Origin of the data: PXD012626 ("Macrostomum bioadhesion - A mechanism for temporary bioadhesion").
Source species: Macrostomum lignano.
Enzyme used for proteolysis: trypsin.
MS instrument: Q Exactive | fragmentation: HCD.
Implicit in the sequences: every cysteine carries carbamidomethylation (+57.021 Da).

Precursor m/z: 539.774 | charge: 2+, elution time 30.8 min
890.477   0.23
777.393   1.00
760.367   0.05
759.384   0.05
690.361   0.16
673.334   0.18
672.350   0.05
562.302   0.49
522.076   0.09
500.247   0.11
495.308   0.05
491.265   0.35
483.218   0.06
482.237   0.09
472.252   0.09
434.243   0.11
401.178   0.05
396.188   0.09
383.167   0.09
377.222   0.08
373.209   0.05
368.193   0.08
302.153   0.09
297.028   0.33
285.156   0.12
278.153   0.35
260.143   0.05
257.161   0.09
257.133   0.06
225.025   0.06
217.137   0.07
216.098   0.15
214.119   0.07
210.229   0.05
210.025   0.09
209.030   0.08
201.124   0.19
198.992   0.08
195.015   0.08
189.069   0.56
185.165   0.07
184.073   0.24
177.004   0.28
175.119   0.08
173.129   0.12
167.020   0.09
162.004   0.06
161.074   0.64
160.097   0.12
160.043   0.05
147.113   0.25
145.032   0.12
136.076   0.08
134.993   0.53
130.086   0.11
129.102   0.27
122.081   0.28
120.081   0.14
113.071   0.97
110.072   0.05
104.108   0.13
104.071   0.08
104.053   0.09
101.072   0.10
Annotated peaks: 147.113 = y1; 278.153 = y2; 377.222 = y3; 434.243 = y4; 491.265 = y5; 562.302 = y6; 690.361 = y7; 777.393 = y8; 890.477 = y9; 189.069 = b2; 302.153 = b3; 129.102 = y1-H2O; 130.086 = y1-NH3; 260.143 = y2-H2O; 673.334 = y7-NH3; 759.384 = y8-H2O; 760.367 = y8-NH3; 161.074 = a2; 173.129 = internal-IS-CO; 201.124 = internal-IS; 214.119 = internal-GGV; 216.098 = internal-SQ; 285.156 = internal-AGGV; 101.072 = immonium Q; 104.053 = immonium M
Rank 1: GMISQAGGVMK
Match confidence: secure
Modified residues: none
Formula: C44H79N13O14S2
Share of listed intensity explained: 53%
Bond coverage: 9 of 10
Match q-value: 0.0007